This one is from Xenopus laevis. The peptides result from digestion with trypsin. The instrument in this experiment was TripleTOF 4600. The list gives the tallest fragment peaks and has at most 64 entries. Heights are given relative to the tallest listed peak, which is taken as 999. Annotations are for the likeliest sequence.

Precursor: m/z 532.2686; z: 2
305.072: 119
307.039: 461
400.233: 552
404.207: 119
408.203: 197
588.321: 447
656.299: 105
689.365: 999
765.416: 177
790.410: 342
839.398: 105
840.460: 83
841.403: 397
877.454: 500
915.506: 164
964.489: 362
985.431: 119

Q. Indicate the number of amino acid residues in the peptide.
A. 11 residues.

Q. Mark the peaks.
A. 400.233 [y4], 588.321 [y6 +ST], 689.365 [y7 +T], 790.410 [y8 +T], 877.454 [y9 +S], 964.489 [y10 +S]

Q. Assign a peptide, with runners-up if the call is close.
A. VSSTTSTPGAR
Estimated confidence: 90%

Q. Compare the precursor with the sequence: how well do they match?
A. The expected m/z is 532.2726, making the error -7.4 ppm.